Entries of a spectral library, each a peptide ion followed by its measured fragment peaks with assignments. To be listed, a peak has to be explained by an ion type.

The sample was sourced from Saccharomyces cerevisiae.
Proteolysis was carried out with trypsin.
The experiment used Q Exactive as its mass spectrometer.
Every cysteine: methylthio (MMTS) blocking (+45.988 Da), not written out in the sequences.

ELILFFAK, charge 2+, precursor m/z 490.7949
  84.04:40 = Imm-E-H2O
  84.08:57 = Imm-K-NH3
  86.10:999 = Imm-L/I
  102.05:19 = a1+
  120.08:179 = Imm-F
  129.10:71 = y1-H2O+
  130.09:25 = y1-NH3+
  147.11:104 = y1+
  199.18:103 = internal-LI-CO
  201.12:20 = y2-NH3+
  215.14:196 = a2+
  218.15:145 = y2+
  225.12:20 = b2-H2O+
  227.17:28 = internal-LI
  233.16:21 = internal-LF-CO
  243.13:72 = b2+
  261.16:47 = internal-LF
  267.15:16 = internal-FF-CO
  295.14:22 = internal-FF
  338.21:71 = b3-H2O+
  365.22:141 = y3+
  374.24:19 = internal-ILF
  408.23:19 = internal-LFF
  512.28:217 = y4+
  625.37:204 = y5+
  738.45:94 = y6+
Estimated probability: 99%

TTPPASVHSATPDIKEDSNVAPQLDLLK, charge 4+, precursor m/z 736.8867
  203.10:254 = b2+
  373.28:102 = y3+
  413.75:217 = y7++
  452.25:74 = internal-PPASV
  454.22:226 = internal-PQLD
  488.31:43 = y4+
  567.31:49 = internal-PQLDL
  589.31:125 = internal-PPASVH
  601.39:87 = y5+
  680.39:45 = internal-PQLDLL
  826.50:999 = y7+
  878.43:308 = b9+
  897.54:387 = y8+
  948.01:37 = y17++
  949.47:318 = b10+
  996.61:96 = y9+
  1312.70:45 = y12+
  1441.75:114 = y13+
Estimated probability: 99%

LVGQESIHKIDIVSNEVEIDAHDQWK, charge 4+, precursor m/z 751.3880
  213.16:659 = b2+
  229.12:155 = internal-ID
  244.09:75 = internal-NE
  331.12:225 = internal-SNE
  333.19:166 = y2+
  450.21:131 = y7++
  461.25:155 = y3+
  506.74:167 = y8++
  576.28:270 = y4+
  610.84:256 = b11++
  685.33:104 = y11++
  713.33:242 = y5+
  784.37:524 = y6+
  826.39:195 = y14-H2O++
  881.96:72 = b16++
  899.39:705 = y7+
  1012.48:590 = y8+
  1123.51:220 = y9-H2O+
  1141.52:999 = y9+
  1220.65:343 = b11+
  1240.59:549 = y10+
  1369.63:196 = y11+
  1483.69:146 = y12+
  1570.70:255 = y13+
Estimated probability: 99%